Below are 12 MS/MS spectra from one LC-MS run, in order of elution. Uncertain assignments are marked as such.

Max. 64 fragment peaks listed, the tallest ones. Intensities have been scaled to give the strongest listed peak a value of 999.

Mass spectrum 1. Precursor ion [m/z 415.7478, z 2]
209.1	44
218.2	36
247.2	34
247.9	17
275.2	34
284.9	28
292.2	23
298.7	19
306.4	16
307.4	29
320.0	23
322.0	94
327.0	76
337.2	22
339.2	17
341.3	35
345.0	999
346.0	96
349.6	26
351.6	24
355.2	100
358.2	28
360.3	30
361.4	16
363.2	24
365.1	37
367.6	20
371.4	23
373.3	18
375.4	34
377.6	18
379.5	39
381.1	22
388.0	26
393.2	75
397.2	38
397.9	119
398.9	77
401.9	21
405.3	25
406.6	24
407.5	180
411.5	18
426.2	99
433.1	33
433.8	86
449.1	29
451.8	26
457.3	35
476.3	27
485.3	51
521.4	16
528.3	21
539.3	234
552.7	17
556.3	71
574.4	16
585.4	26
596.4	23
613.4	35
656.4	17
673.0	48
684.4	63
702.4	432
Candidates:
* KYIAHAK, highly likely
Formula: C39H63N11O9 | Intensity explained: 28% | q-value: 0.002
Ions assigned:
209.1	44	n/a
218.2	36	y2+
247.2	34	n/a
247.9	17	n/a
275.2	34	b2-NH3+
284.9	28	n/a
292.2	23	b2+
298.7	19	n/a
306.4	16	n/a
307.4	29	n/a
320.0	23	n/a
322.0	94	n/a
327.0	76	n/a
337.2	22	n/a
339.2	17	n/a
341.3	35	n/a
345.0	999	n/a
346.0	96	n/a
349.6	26	n/a
351.6	24	n/a
355.2	100	y3+
358.2	28	n/a
360.3	30	n/a
361.4	16	n/a
363.2	24	n/a
365.1	37	n/a
367.6	20	n/a
371.4	23	n/a
373.3	18	n/a
375.4	34	n/a
377.6	18	n/a
379.5	39	n/a
381.1	22	n/a
388.0	26	n/a
393.2	75	n/a
397.2	38	n/a
397.9	119	n/a
398.9	77	n/a
401.9	21	n/a
405.3	25	b3+
406.6	24	n/a
407.5	180	n/a
411.5	18	n/a
426.2	99	y4+
433.1	33	n/a
433.8	86	n/a
449.1	29	n/a
451.8	26	n/a
457.3	35	n/a
476.3	27	b4+
485.3	51	n/a
521.4	16	n/a
528.3	21	n/a
539.3	234	y5+
552.7	17	n/a
556.3	71	n/a
574.4	16	n/a
585.4	26	n/a
596.4	23	b5-NH3+
613.4	35	b5+
656.4	17	n/a
673.0	48	n/a
684.4	63	b6+
702.4	432	y6+

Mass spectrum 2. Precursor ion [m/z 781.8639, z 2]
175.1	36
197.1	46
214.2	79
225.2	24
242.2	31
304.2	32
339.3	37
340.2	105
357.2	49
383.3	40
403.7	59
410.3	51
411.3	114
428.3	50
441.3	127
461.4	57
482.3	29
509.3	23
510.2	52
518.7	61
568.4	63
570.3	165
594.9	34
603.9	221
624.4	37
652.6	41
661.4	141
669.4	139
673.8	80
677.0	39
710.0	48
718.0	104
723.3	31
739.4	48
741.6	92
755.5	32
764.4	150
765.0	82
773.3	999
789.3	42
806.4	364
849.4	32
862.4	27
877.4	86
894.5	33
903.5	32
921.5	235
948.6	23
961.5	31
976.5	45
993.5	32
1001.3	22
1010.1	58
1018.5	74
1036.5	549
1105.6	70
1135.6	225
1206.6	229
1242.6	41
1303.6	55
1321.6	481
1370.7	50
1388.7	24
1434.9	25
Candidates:
* QLDAVDDHVEHER, almost certain
Formula: C64H99N21O25 | Intensity explained: 85% | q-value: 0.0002
Ions assigned:
175.1	36	y1+
197.1	46	n/a
214.2	79	a2+
225.2	24	b2-NH3+
242.2	31	b2+
304.2	32	y2+
339.3	37	b3-H2O+
340.2	105	b3-NH3+
357.2	49	b3+
383.3	40	n/a
403.7	59	y6++
410.3	51	b4-H2O+
411.3	114	b4-NH3+
428.3	50	b4+
441.3	127	y3+
461.4	57	y7++
482.3	29	n/a
509.3	23	b5-H2O+
510.2	52	b5-NH3+
518.7	61	y8++
568.4	63	y9++
570.3	165	y4+
594.9	34	n/a
603.9	221	y10++
624.4	37	b6-H2O+
652.6	41	n/a
661.4	141	y11++
669.4	139	y5+
673.8	80	n/a
677.0	39	n/a
710.0	48	n/a
718.0	104	y12++
723.3	31	n/a
739.4	48	b7-H2O+
741.6	92	n/a
755.5	32	n/a
764.4	150	n/a
765.0	82	n/a
773.3	999	p-H2O++
789.3	42	n/a
806.4	364	y6+
849.4	32	n/a
862.4	27	n/a
877.4	86	b8-NH3+
894.5	33	b8+
903.5	32	y7-H2O+
921.5	235	y7+
948.6	23	n/a
961.5	31	n/a
976.5	45	b9-NH3+
993.5	32	b9+
1001.3	22	n/a
1010.1	58	n/a
1018.5	74	y8-H2O+
1036.5	549	y8+
1105.6	70	b10-NH3+
1135.6	225	y9+
1206.6	229	y10+
1242.6	41	b11-NH3+
1303.6	55	y11-H2O+
1321.6	481	y11+
1370.7	50	b12-H2O+
1388.7	24	b12+
1434.9	25	n/a

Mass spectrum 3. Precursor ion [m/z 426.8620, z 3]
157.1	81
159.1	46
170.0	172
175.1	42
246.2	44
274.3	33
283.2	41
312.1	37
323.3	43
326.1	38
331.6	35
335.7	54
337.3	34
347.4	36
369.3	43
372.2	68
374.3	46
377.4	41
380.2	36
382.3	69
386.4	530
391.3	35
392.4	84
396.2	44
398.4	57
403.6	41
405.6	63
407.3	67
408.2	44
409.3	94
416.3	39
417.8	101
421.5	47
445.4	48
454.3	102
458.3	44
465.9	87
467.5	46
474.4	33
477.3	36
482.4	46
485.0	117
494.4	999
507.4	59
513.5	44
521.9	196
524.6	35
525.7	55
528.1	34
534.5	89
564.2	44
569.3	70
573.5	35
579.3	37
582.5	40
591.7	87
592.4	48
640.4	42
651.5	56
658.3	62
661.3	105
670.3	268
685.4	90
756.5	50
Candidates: unknown

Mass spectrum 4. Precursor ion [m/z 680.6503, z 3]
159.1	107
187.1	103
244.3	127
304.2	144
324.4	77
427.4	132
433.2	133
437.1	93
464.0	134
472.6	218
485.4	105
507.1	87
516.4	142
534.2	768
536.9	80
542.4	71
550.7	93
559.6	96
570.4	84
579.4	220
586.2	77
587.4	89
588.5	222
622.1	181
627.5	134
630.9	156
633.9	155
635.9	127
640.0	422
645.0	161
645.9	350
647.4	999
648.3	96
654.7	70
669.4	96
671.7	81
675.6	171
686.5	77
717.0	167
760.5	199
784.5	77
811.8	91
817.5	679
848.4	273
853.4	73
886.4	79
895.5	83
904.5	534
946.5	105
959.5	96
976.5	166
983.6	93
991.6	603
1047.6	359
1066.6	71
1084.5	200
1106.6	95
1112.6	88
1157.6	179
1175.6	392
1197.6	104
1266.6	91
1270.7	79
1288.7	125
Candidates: no reliable match

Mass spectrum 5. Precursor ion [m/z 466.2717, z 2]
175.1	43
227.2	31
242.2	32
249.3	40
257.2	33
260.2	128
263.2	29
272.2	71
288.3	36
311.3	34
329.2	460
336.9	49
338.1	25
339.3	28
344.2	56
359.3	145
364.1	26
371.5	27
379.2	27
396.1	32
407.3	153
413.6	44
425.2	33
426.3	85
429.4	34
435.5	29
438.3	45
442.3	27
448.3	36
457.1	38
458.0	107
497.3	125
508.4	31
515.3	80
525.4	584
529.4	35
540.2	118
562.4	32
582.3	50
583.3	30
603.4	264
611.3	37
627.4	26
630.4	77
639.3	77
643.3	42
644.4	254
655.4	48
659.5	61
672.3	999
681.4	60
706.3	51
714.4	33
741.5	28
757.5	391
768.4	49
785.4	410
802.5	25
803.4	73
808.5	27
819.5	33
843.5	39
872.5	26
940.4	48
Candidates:
* RGDPVFLK, highly likely
Formula: C43H70N12O11 | Intensity explained: 65% | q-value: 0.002
Ions assigned:
175.1	43	n/a
227.2	31	n/a
242.2	32	y2-H2O+
249.3	40	n/a
257.2	33	n/a
260.2	128	y2+
263.2	29	n/a
272.2	71	n/a
288.3	36	n/a
311.3	34	n/a
329.2	460	b3+
336.9	49	n/a
338.1	25	n/a
339.3	28	n/a
344.2	56	n/a
359.3	145	n/a
364.1	26	n/a
371.5	27	n/a
379.2	27	n/a
396.1	32	n/a
407.3	153	y3+
413.6	44	n/a
425.2	33	n/a
426.3	85	b4+
429.4	34	n/a
435.5	29	n/a
438.3	45	n/a
442.3	27	n/a
448.3	36	n/a
457.1	38	n/a
458.0	107	p-NH3++
497.3	125	a5+
508.4	31	n/a
515.3	80	n/a
525.4	584	b5+
529.4	35	n/a
540.2	118	n/a
562.4	32	n/a
582.3	50	n/a
583.3	30	n/a
603.4	264	y5+
611.3	37	n/a
627.4	26	n/a
630.4	77	n/a
639.3	77	n/a
643.3	42	n/a
644.4	254	a6+
655.4	48	b6-NH3+
659.5	61	n/a
672.3	999	b6+
681.4	60	n/a
706.3	51	n/a
714.4	33	n/a
741.5	28	n/a
757.5	391	a7+ or y7-H2O+
768.4	49	b7-NH3+
785.4	410	b7+
802.5	25	n/a
803.4	73	n/a
808.5	27	n/a
819.5	33	n/a
843.5	39	n/a
872.5	26	n/a
940.4	48	n/a

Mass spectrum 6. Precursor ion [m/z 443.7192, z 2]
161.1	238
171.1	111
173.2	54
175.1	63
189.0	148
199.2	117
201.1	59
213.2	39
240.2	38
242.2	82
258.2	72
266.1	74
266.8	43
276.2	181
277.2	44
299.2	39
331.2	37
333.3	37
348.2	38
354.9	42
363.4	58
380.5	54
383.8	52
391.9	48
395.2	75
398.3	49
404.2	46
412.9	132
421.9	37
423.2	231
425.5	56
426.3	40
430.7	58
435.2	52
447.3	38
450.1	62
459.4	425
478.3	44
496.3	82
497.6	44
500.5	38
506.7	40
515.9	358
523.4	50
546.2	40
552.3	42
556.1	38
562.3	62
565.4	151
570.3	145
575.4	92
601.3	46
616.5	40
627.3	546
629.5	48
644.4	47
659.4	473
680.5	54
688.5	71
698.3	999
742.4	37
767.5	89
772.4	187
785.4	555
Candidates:
* TSAGFFEK, almost certain
Formula: C41H59N9O13 | Intensity explained: 46% | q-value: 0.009
Ions assigned:
161.1	238	a2+
171.1	111	b2-H2O+
173.2	54	n/a
175.1	63	n/a
189.0	148	b2+
199.2	117	n/a
201.1	59	n/a
213.2	39	n/a
240.2	38	n/a
242.2	82	b3-H2O+
258.2	72	n/a
266.1	74	n/a
266.8	43	n/a
276.2	181	y2+
277.2	44	n/a
299.2	39	b4-H2O+
331.2	37	n/a
333.3	37	n/a
348.2	38	n/a
354.9	42	n/a
363.4	58	n/a
380.5	54	n/a
383.8	52	n/a
391.9	48	n/a
395.2	75	n/a
398.3	49	n/a
404.2	46	n/a
412.9	132	n/a
421.9	37	n/a
423.2	231	y3+
425.5	56	n/a
426.3	40	n/a
430.7	58	n/a
435.2	52	n/a
447.3	38	n/a
450.1	62	n/a
459.4	425	n/a
478.3	44	n/a
496.3	82	n/a
497.6	44	n/a
500.5	38	n/a
506.7	40	n/a
515.9	358	n/a
523.4	50	n/a
546.2	40	n/a
552.3	42	y4-H2O+
556.1	38	n/a
562.3	62	n/a
565.4	151	n/a
570.3	145	y4+
575.4	92	n/a
601.3	46	n/a
616.5	40	n/a
627.3	546	y5+
629.5	48	n/a
644.4	47	n/a
659.4	473	n/a
680.5	54	n/a
688.5	71	n/a
698.3	999	y6+
742.4	37	n/a
767.5	89	y7-H2O+
772.4	187	n/a
785.4	555	y7+

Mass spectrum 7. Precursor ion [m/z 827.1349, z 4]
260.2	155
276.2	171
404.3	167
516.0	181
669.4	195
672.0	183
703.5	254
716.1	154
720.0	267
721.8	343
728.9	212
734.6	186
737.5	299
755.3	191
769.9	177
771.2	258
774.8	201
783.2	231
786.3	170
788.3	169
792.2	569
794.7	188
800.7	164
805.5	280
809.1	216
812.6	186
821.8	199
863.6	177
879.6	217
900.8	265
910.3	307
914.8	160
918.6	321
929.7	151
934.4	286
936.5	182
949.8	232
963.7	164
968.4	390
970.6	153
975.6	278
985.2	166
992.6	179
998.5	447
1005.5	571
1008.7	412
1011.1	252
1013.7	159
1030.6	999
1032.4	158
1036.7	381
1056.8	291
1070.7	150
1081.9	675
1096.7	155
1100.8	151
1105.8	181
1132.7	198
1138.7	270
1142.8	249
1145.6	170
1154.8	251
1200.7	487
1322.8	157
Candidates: none found

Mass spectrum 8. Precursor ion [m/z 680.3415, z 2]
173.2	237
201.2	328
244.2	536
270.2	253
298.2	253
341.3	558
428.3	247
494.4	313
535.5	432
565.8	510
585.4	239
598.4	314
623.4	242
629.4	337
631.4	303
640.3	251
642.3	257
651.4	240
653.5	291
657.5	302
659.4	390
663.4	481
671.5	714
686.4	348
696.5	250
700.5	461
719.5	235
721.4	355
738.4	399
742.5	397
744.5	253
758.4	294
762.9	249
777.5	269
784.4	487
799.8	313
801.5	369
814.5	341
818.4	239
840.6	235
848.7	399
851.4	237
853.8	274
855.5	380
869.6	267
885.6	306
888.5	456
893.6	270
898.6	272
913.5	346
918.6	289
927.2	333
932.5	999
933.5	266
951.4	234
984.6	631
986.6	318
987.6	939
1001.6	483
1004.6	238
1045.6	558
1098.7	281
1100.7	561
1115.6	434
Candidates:
* QWIMDTPFPPK, highly likely
Formula: C65H94N14O16S | Intensity explained: 23% | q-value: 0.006
Ions assigned:
173.2	237	n/a
201.2	328	n/a
244.2	536	y2+
270.2	253	n/a
298.2	253	b2-NH3+
341.3	558	y3+
428.3	247	b3+
494.4	313	n/a
535.5	432	n/a
565.8	510	n/a
585.4	239	y5+
598.4	314	n/a
623.4	242	n/a
629.4	337	n/a
631.4	303	n/a
640.3	251	n/a
642.3	257	n/a
651.4	240	n/a
653.5	291	n/a
657.5	302	n/a
659.4	390	n/a
663.4	481	n/a
671.5	714	p-H2O++
686.4	348	y6+
696.5	250	n/a
700.5	461	n/a
719.5	235	n/a
721.4	355	n/a
738.4	399	n/a
742.5	397	n/a
744.5	253	n/a
758.4	294	b6-NH3+
762.9	249	n/a
777.5	269	n/a
784.4	487	n/a
799.8	313	n/a
801.5	369	y7+
814.5	341	n/a
818.4	239	n/a
840.6	235	n/a
848.7	399	n/a
851.4	237	n/a
853.8	274	n/a
855.5	380	n/a
869.6	267	n/a
885.6	306	n/a
888.5	456	n/a
893.6	270	n/a
898.6	272	n/a
913.5	346	n/a
918.6	289	n/a
927.2	333	n/a
932.5	999	y8+
933.5	266	y8+ 13C
951.4	234	n/a
984.6	631	n/a
986.6	318	n/a
987.6	939	n/a
1001.6	483	n/a
1004.6	238	n/a
1045.6	558	y9+
1098.7	281	n/a
1100.7	561	n/a
1115.6	434	n/a

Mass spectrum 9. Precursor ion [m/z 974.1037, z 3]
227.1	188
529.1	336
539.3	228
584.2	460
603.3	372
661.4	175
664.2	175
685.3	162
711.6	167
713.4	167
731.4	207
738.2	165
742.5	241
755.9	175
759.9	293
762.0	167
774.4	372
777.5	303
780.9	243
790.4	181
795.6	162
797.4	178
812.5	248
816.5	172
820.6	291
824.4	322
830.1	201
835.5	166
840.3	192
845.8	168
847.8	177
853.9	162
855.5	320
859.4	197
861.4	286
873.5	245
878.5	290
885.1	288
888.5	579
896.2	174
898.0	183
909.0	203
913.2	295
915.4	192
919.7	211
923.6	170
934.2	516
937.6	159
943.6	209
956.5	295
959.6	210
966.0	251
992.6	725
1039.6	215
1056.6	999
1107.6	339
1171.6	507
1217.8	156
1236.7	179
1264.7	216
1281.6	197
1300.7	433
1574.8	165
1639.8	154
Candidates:
* GNEM(ox)TEVIEDFPELEDPANGNPLM(ox)AR, highly likely
Formula: C122H190N32O47S2 | Intensity explained: 35% | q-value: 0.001
Ions assigned:
227.1	188	n/a
529.1	336	y10++
539.3	228	n/a
584.2	460	n/a
603.3	372	y5+
661.4	175	b6-NH3+
664.2	175	n/a
685.3	162	n/a
711.6	167	n/a
713.4	167	n/a
731.4	207	n/a
738.2	165	n/a
742.5	241	n/a
755.9	175	n/a
759.9	293	n/a
762.0	167	n/a
774.4	372	y7+
777.5	303	b7+
780.9	243	n/a
790.4	181	n/a
795.6	162	n/a
797.4	178	n/a
812.5	248	n/a
816.5	172	n/a
820.6	291	y15++
824.4	322	n/a
830.1	201	n/a
835.5	166	n/a
840.3	192	n/a
845.8	168	n/a
847.8	177	n/a
853.9	162	n/a
855.5	320	n/a
859.4	197	n/a
861.4	286	n/a
873.5	245	b8-NH3+
878.5	290	n/a
885.1	288	y16-H2O++
888.5	579	y8+
896.2	174	n/a
898.0	183	n/a
909.0	203	n/a
913.2	295	n/a
915.4	192	n/a
919.7	211	n/a
923.6	170	n/a
934.2	516	n/a
937.6	159	n/a
943.6	209	n/a
956.5	295	n/a
959.6	210	y9+
966.0	251	n/a
992.6	725	n/a
1039.6	215	y10-NH3+
1056.6	999	y10+
1107.6	339	n/a
1171.6	507	y11+
1217.8	156	n/a
1236.7	179	n/a
1264.7	216	b23++ or b11-NH3+
1281.6	197	b11+
1300.7	433	y12+
1574.8	165	n/a
1639.8	154	y15+

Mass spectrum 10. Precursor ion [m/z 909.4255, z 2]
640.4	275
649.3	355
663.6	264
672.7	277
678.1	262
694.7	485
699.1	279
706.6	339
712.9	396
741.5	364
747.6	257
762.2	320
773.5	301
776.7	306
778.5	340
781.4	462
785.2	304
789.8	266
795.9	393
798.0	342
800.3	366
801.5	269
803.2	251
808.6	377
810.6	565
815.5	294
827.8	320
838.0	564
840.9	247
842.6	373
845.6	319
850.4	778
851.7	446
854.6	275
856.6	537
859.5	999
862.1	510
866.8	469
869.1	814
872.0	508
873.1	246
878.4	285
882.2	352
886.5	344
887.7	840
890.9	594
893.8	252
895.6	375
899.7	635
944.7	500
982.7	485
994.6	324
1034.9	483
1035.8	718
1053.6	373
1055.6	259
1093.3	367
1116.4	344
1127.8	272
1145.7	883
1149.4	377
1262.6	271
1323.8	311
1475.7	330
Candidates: unknown

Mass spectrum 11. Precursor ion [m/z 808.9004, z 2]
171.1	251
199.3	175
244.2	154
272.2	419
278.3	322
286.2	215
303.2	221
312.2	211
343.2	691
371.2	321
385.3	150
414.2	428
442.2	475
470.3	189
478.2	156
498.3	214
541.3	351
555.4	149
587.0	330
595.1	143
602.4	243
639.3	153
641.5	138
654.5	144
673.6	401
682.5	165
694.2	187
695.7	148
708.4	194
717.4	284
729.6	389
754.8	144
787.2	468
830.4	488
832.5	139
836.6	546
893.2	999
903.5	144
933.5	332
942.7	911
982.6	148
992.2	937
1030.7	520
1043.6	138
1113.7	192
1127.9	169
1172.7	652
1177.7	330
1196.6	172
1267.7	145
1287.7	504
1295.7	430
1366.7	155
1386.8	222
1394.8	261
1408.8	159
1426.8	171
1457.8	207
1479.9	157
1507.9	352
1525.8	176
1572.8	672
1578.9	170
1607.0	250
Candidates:
* GVDPAM(ox)SLLDAIDQR, almost certain
Formula: C67H113N19O25S | Intensity explained: 19% | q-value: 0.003
Ions assigned:
171.1	251	n/a
199.3	175	n/a
244.2	154	a3+
272.2	419	b3+
278.3	322	n/a
286.2	215	y2-NH3+
303.2	221	y2+
312.2	211	n/a
343.2	691	n/a
371.2	321	n/a
385.3	150	n/a
414.2	428	n/a
442.2	475	n/a
470.3	189	n/a
478.2	156	n/a
498.3	214	n/a
541.3	351	n/a
555.4	149	n/a
587.0	330	n/a
595.1	143	n/a
602.4	243	y5+
639.3	153	n/a
641.5	138	n/a
654.5	144	n/a
673.6	401	y12++
682.5	165	n/a
694.2	187	n/a
695.7	148	n/a
708.4	194	n/a
717.4	284	y6+
729.6	389	n/a
754.8	144	n/a
787.2	468	b8+
830.4	488	y7+
832.5	139	n/a
836.6	546	n/a
893.2	999	n/a
903.5	144	n/a
933.5	332	n/a
942.7	911	n/a
982.6	148	n/a
992.2	937	n/a
1030.7	520	y9+
1043.6	138	n/a
1113.7	192	n/a
1127.9	169	n/a
1172.7	652	n/a
1177.7	330	y10+
1196.6	172	n/a
1267.7	145	n/a
1287.7	504	n/a
1295.7	430	n/a
1366.7	155	n/a
1386.8	222	n/a
1394.8	261	n/a
1408.8	159	n/a
1426.8	171	n/a
1457.8	207	n/a
1479.9	157	n/a
1507.9	352	n/a
1525.8	176	n/a
1572.8	672	n/a
1578.9	170	n/a
1607.0	250	n/a

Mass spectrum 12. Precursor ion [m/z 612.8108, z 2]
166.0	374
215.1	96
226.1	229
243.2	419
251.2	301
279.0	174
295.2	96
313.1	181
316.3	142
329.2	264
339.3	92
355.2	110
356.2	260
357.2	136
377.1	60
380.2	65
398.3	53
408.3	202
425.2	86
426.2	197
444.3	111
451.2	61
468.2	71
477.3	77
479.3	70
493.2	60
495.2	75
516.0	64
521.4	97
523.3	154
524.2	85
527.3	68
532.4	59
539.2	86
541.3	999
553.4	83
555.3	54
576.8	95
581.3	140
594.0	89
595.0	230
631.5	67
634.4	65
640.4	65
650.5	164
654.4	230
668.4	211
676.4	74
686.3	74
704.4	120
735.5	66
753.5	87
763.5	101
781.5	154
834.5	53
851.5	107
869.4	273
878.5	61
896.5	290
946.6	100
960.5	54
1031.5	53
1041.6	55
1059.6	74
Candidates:
* LELPQSIDYF, highly likely
Formula: C58H85N11O18 | Intensity explained: 40% | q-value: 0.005
Ions assigned:
166.0	374	y1+
215.1	96	a2+
226.1	229	n/a
243.2	419	b2+
251.2	301	n/a
279.0	174	n/a
295.2	96	n/a
313.1	181	n/a
316.3	142	n/a
329.2	264	y2+
339.3	92	n/a
355.2	110	n/a
356.2	260	b3+
357.2	136	n/a
377.1	60	n/a
380.2	65	n/a
398.3	53	n/a
408.3	202	n/a
425.2	86	a4+
426.2	197	y3-H2O+
444.3	111	y3+
451.2	61	n/a
468.2	71	n/a
477.3	77	n/a
479.3	70	n/a
493.2	60	n/a
495.2	75	n/a
516.0	64	n/a
521.4	97	n/a
523.3	154	n/a
524.2	85	n/a
527.3	68	n/a
532.4	59	n/a
539.2	86	y4-H2O+
541.3	999	n/a
553.4	83	a5+
555.3	54	n/a
576.8	95	n/a
581.3	140	b5+
594.0	89	n/a
595.0	230	n/a
631.5	67	n/a
634.4	65	n/a
640.4	65	a6+
650.5	164	n/a
654.4	230	n/a
668.4	211	b6+
676.4	74	n/a
686.3	74	n/a
704.4	120	n/a
735.5	66	n/a
753.5	87	a7+
763.5	101	b7-H2O+
781.5	154	b7+
834.5	53	n/a
851.5	107	n/a
869.4	273	y7+
878.5	61	b8-H2O+
896.5	290	b8+
946.6	100	n/a
960.5	54	n/a
1031.5	53	a9+
1041.6	55	b9-H2O+
1059.6	74	b9+

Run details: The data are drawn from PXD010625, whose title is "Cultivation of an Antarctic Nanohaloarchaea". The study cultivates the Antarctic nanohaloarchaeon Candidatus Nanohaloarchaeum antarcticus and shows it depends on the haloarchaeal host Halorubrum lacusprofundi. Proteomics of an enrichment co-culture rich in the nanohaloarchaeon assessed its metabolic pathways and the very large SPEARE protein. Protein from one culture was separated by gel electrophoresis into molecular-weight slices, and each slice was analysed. Recorded for this sample: run type: fraction series; organism: Candidatus Nanohaloarchaeum antarcticus with Halorubrum lacusprofundi (enrichment co-culture); material: cells (whole cell protein extract); extract: SDS-PAGE gel slice, in-gel trypsin digest; fraction: gel slice 95-175 kDa. Proteins were digested with trypsin. Acquired on Orbitrap Fusion Lumos. Fragment m/z values are accurate only to about 0.5.